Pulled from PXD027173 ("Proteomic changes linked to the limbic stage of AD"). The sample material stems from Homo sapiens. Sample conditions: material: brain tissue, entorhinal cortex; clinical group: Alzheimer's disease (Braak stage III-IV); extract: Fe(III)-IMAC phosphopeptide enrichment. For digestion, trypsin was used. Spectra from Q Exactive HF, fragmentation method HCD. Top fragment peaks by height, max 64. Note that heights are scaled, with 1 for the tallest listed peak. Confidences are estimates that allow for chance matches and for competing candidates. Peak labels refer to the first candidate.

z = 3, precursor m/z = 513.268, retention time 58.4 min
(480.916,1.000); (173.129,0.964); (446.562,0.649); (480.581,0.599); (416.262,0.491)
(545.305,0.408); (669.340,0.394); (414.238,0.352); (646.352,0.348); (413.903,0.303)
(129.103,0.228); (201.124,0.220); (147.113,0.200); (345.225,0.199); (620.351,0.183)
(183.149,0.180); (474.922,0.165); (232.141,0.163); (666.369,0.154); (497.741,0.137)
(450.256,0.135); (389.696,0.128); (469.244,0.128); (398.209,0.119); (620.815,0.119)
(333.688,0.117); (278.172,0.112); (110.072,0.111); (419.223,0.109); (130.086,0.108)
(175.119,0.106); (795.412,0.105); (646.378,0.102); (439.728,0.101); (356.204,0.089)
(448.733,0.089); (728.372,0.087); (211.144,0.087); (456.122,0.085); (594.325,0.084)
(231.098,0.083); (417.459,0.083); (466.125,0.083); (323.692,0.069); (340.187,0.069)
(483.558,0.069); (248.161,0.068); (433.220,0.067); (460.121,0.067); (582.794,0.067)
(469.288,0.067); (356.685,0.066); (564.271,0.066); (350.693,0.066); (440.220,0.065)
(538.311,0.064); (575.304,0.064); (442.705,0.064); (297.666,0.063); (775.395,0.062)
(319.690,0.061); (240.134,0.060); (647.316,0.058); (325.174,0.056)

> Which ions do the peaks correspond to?
y_1 +K at 147.113 | y_2 +T at 248.161 | y_4 +TT at 450.256 | y_6 +PV at 646.378 | y_6^2 at 323.692 | y_10^2 at 564.271 | y_11^2 +L at 620.815 | y_12^2 +P at 669.340 | y_12^3 at 446.562 | b_2 +SL at 201.124 | y_1-18 at 129.103 | y_1-17 at 130.086 | y_12-98^2 at 620.351 | a_2 at 173.129 | PLE internal at 340.187

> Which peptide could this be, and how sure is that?
SLPLEKGS(ph)PVTTTK
Probability: 99%